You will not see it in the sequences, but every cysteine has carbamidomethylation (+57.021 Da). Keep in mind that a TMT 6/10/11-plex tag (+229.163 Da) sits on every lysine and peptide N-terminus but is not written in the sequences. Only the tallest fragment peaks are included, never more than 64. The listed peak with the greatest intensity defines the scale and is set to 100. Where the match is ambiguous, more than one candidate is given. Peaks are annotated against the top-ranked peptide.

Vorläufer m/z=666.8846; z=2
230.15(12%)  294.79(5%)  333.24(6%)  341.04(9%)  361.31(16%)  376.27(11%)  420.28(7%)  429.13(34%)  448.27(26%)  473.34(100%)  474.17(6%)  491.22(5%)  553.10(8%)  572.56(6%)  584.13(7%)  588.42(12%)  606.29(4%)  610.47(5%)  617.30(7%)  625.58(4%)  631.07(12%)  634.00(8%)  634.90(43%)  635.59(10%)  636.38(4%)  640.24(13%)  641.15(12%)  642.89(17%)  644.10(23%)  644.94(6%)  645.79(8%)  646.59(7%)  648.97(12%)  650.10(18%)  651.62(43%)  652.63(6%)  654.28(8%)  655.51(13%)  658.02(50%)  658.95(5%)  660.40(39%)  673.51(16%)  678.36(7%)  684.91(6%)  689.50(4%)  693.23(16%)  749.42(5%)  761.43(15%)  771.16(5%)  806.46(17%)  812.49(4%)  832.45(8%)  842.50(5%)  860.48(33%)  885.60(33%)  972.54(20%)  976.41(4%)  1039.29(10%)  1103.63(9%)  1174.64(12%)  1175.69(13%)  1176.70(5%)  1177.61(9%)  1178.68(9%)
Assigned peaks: {"y1 +K": 376.27, "y2 +P": 473.34, "y3 +V": 572.56, "y4 +T": 673.51, "y6 +PD": 885.60, "y7 +S": 972.54, "b1 +M": 361.31, "b2 +S": 448.27, "b4 +PD": 660.40, "b5 +T": 761.43, "b6 +V": 860.48, "y4-H2O": 655.51, "b6-H2O": 842.50, "a1": 333.24, "a2": 420.28, "a6": 832.45, "p-H2O^2": 658.02, "y2 iso1": 474.17}
Interpretation: MSPDTVPK
Probability correct: 99%
Modifications: only the fixed ones; Chemical formula: C53[13C]8H103N11[15N]2O17S; Monoisotopic mass: 1331.7525 Da; Intensity explained: 45%; Cleavages seen: 6 of 7; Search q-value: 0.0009; Organism: Homo sapiens

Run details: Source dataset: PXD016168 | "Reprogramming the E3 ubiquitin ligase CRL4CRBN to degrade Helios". The sample under study is from Homo sapiens. Experimental condition: run type: fraction series; strain: Jurkat; material: cells; health: T-cell acute lymphoblastic leukemia cell line; time: 4 hours; tmt channels: vehicle (DMSO) x3, ALV1 1 µM, ALV2 1 µM; fraction: 22. Cleavage enzyme: trypsin. Instrument: Orbitrap Fusion Lumos (fragmentation by CID). Fragment tolerance: 0.5 m/z.